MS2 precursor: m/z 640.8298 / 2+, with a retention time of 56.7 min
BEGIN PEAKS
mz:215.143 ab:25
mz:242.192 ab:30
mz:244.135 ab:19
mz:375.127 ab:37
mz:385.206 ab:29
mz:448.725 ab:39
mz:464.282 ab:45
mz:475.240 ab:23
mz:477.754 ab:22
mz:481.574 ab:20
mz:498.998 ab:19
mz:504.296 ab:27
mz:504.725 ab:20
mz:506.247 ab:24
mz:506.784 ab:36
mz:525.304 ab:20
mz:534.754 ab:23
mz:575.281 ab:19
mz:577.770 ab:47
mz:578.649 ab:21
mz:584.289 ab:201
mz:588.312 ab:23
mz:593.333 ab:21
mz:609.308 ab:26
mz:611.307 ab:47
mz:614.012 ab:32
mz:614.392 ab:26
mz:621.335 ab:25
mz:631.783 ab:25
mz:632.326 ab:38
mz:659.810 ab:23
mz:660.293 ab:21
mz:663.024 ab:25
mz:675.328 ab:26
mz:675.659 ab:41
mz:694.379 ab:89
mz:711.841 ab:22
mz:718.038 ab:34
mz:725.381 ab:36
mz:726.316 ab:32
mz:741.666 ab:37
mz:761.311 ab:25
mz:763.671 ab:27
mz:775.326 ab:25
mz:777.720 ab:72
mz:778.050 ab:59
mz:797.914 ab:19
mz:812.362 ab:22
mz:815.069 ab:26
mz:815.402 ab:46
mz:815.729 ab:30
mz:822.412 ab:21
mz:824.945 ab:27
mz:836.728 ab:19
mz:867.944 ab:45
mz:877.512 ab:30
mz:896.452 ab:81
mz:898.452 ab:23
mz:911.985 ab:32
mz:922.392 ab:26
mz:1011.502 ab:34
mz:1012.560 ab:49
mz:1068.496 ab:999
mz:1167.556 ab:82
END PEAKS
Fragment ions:
464.282: y4
593.333: y5
694.379: y6
896.452: y7
448.725: y7^2
506.247: y8^2
1068.496: y9
534.754: y9^2
1167.556: y10
584.289: y10^2
385.206: b4
575.281: y10-18^2
632.326: parent-17^2
375.127: int. GDW(+15.99)
Suggested sequence: IVGDW(+15.99)TEGLFK
How sure: 90%
Mods: oxidation on W5
Elemental formula: C60H89N13O18
Theoretical neutral mass: 1279.6449 Da
Protein: NADPH oxidase 2 (CYBB, O46522)
Position in protein: 357-367
Precursor neutral mass: 1279.645 Da
Order taken from the database: G8-K11

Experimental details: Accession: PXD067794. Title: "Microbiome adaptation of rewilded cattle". The analysed material came from Bos taurus. Digestion was done with trypsin. MS instrument: timsTOF Pro.